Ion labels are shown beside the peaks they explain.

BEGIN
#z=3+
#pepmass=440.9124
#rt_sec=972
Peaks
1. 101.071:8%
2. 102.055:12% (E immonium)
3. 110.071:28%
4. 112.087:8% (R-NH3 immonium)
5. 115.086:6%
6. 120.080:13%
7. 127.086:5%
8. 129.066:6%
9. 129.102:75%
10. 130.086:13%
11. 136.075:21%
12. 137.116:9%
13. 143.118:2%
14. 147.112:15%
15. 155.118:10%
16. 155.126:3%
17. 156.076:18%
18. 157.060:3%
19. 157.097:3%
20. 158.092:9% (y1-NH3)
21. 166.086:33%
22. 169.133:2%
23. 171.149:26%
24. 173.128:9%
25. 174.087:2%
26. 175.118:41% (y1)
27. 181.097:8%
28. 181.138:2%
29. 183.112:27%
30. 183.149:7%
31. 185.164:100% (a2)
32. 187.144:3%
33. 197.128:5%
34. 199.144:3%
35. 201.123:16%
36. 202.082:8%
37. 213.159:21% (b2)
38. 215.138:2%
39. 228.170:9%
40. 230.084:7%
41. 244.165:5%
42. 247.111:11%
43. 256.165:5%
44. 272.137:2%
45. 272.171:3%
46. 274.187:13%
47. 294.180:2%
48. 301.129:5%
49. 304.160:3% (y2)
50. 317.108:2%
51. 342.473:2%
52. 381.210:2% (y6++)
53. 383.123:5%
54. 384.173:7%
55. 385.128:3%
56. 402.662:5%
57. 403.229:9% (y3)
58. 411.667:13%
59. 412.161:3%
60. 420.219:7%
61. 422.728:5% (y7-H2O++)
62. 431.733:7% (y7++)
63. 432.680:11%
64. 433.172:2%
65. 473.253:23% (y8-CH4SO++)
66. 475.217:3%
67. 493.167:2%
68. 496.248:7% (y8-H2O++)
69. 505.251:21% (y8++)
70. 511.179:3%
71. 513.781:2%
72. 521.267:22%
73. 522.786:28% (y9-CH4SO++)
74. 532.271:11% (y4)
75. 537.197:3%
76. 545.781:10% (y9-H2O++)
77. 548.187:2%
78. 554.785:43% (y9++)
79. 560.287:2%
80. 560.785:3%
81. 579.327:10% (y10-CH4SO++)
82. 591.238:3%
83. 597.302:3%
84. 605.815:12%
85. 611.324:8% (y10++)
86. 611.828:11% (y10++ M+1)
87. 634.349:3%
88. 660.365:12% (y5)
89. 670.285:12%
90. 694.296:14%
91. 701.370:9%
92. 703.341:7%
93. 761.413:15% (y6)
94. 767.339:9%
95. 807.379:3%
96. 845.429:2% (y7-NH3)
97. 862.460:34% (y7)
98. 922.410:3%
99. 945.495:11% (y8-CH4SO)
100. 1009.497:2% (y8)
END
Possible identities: {"VIVM(ox)TTKEVER": "99%"}
Modifications: oxidation on M4 | Precursor error: +2.6 ppm | Intensity explained: 42% | Backbone bonds with an ion: 10 of 10 | From protein: Tyrosine-protein phosphatase non-receptor type 11 (PTPN11, Q06124) | Species: Homo sapiens | Precursor neutral mass: 1319.715 Da | Residues the ladder does not order: none

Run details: This sample is of Homo sapiens origin. Recorded for this sample: strain: MDA-MB-231; material: conditioned medium (secretome); method: SILAC, Q Exactive. Proteins were proteolysed with trypsin. These are HCD spectra.